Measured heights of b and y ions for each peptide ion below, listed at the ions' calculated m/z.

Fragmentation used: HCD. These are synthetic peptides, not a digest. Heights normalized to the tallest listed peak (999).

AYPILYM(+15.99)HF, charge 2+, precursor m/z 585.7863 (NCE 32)
mz 166.0863 | ab 689 | id y1
mz 235.1077 | ab 220 | id b2
mz 303.1452 | ab 500 | id y2
mz 332.1605 | ab 50 | id b3
mz 450.1806 | ab 200 | id y3
mz 468.7360 | ab 669 | id y7 2+
mz 613.2439 | ab 290 | id y4
mz 726.3279 | ab 999 | id y5
mz 839.4120 | ab 330 | id y6
mz 936.4648 | ab 370 | id y7

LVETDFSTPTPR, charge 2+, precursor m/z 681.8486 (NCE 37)
mz 175.1190 | ab 280 | id y1
mz 213.1598 | ab 859 | id b2
mz 272.1717 | ab 270 | id y2
mz 342.2024 | ab 60 | id b3
mz 373.2194 | ab 40 | id y3
mz 470.2722 | ab 579 | id y4
mz 571.3198 | ab 260 | id y5
mz 658.3519 | ab 699 | id y6
mz 805.4203 | ab 929 | id y7
mz 920.4472 | ab 589 | id y8
mz 1021.4949 | ab 819 | id y9
mz 1150.5375 | ab 999 | id y10

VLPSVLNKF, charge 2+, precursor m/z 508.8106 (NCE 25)
mz 166.0863 | ab 40 | id y1
mz 213.1598 | ab 140 | id b2
mz 402.7343 | ab 999 | id y7 2+
mz 408.2242 | ab 20 | id y3
mz 459.2764 | ab 30 | id y8 2+
mz 521.3082 | ab 20 | id y4
mz 620.3766 | ab 30 | id y5
mz 707.4086 | ab 40 | id y6
mz 804.4614 | ab 410 | id y7

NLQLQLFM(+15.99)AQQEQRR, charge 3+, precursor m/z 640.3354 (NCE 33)
mz 175.1190 | ab 194 | id y1
mz 228.1343 | ab 507 | id b2
mz 230.1430 | ab 15 | id y3 2+
mz 356.1928 | ab 581 | id b3
mz 422.7228 | ab 15 | id y6 2+
mz 458.2414 | ab 75 | id y7 2+
mz 459.2786 | ab 75 | id y3
mz 469.2769 | ab 60 | id b4
mz 531.7591 | ab 119 | id y8 2+
mz 605.2933 | ab 328 | id y9 2+
mz 661.8353 | ab 432 | id y10 2+
mz 716.3798 | ab 30 | id y5
mz 725.8646 | ab 701 | id y11 2+
mz 782.4067 | ab 999 | id y12 2+
mz 846.4359 | ab 984 | id y13 2+
mz 902.9780 | ab 45 | id y14 2+
mz 915.4755 | ab 15 | id y7